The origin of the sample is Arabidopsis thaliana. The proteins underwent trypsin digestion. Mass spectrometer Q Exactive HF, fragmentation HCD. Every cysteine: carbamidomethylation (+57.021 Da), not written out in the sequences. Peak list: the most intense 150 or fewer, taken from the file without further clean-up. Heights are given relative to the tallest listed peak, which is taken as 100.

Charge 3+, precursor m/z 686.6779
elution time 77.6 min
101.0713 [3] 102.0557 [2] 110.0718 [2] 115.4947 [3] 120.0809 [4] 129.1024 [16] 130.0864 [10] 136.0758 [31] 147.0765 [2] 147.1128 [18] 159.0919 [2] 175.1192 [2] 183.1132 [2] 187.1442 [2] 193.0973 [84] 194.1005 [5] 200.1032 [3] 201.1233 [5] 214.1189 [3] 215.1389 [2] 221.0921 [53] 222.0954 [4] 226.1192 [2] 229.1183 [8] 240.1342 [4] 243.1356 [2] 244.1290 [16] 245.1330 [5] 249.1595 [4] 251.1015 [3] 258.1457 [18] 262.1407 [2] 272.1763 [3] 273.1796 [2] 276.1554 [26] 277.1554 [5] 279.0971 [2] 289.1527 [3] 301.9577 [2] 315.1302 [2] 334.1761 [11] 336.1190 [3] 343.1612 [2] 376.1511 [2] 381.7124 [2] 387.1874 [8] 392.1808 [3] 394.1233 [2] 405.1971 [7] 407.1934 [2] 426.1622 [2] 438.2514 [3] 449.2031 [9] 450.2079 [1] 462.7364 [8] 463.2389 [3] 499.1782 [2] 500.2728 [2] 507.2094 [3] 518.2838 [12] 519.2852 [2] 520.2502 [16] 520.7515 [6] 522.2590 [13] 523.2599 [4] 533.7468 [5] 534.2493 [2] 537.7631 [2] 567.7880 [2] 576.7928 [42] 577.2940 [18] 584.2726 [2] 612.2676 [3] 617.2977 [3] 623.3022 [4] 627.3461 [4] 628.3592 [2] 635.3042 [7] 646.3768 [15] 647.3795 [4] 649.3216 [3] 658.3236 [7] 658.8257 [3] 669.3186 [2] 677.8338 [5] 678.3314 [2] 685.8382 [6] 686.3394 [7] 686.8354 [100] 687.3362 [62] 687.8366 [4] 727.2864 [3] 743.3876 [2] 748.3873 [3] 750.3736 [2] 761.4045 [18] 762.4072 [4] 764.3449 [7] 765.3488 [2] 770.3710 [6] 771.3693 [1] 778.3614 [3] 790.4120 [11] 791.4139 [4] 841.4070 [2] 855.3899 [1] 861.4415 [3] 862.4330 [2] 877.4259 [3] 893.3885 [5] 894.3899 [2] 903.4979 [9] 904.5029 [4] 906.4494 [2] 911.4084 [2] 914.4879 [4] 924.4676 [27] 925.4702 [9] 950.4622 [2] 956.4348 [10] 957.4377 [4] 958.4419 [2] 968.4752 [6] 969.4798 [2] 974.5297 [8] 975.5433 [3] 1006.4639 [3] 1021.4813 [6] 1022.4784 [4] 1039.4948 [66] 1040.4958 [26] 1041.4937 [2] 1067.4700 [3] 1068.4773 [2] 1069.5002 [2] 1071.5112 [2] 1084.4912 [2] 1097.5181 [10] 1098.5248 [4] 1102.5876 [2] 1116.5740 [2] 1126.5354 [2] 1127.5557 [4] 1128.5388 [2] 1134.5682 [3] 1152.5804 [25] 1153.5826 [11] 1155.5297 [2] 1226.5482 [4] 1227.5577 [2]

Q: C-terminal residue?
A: K, that is, lysine.

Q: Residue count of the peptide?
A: It contains 17 residues.

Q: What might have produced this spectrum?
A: LLREDYLAQN[Deamidated]AFTPYDK (99%)

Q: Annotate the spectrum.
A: 136.0758 [Imm-Y]; 147.1128 [y1]; 129.1024 [y1-H2O]; 244.1290 [y2-H2O]; 522.2590 [y4]; 790.4120 [b6]; 130.0864 [y1-NH3]; 956.4348 [y8]; 903.4979 [b7]; 974.5297 [b8]; 770.3710 [y6]; 533.7468 [y9-H2O++]; 245.1330 [y2-H2O iso1]; 791.4139 [b6 iso1]; 623.3022 [y5]; 957.4377 [y8 iso1]; 120.0809 [Imm-F]; 523.2599 [y4 iso1]; 627.3461 [b5]; 904.5029 [b7 iso1]; 1067.4700 [y9-NH3]; 101.0713 [Imm-Q]; 102.0557 [Imm-E]; 534.2493 [y9-H2O++ iso1]; 407.1934 [y3-H2O]; 841.4070 [y7]; 1068.4773 [y9-NH3 iso1]; 1084.4912 [y9]; 262.1407 [y2]; 958.4419 [y8 iso2]; 1102.5876 [b9]; 1155.5297 [y10]; 771.3693 [y6 iso1]

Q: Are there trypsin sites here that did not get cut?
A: Total missed: 1 (after R3).